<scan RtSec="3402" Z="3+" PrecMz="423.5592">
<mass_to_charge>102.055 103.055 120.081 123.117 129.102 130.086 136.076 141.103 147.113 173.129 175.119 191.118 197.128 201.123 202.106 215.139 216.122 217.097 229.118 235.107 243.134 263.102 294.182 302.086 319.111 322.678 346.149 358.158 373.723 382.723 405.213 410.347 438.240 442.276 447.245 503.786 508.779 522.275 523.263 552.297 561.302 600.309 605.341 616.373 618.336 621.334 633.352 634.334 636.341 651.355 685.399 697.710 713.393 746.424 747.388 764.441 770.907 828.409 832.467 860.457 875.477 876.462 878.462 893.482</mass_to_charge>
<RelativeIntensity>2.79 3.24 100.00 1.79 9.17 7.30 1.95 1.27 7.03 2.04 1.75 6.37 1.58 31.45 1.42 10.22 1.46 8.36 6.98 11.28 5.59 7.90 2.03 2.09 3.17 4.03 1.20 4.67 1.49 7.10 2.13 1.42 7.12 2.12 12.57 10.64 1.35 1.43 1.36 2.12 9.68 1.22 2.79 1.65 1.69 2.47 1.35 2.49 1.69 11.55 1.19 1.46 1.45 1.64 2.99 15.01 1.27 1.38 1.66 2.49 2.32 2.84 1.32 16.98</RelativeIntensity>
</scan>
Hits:
#1 FDIEIGRGSFK (0.50)
#2 FDIELGRGSFK (0.50)
Leucine and isoleucine cannot be told apart here.
Marked peaks for the leading candidate:
102.055,E immonium
120.081,F immonium
129.102,y1-H2O+
130.086,y1-NH3+
147.113,y1+
201.123,internal DI-CO
215.139,internal IE-CO
229.118,internal DI
235.107,a2+
243.134,internal IE
263.102,b2+
294.182,y2+
358.158,internal DIE
373.723,y7-H2O++
382.723,y7++
438.240,y4+
447.245,y8++
503.786,y9++
552.297,y10-H2O++
561.302,y10++
600.309,b5-H2O+
633.352,y6-H2O+
634.334,y6-NH3+
651.355,y6+
746.424,y7-H2O+
764.441,y7+
875.477,y8-H2O+
876.462,y8-NH3+
893.482,y8+

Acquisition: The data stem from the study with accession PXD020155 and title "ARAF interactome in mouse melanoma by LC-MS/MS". Sample from Mus musculus. The study asks which proteins bind ARAF in NRAS-mutated mouse melanoma cells. Endogenous ARAF was immunoprecipitated from ARAF-only cells (BRAF and CRAF double knockout, 5 replicates) and from control cells with shRNA knockdown of ARAF (4 replicates). The immune complexes were compared by label-free quantitative LC-MS/MS. Conditions of this sample: strain: NRAS-mutated mouse melanoma cells; material: cultured melanoma cells; medium: HAM F-12 with 10% fetal bovine serum; extract: anti-ARAF immunoprecipitation, on-bead tryptic digest. The digestion used trypsin. Spectra were recorded on Q Exactive HF-X using HCD fragmentation.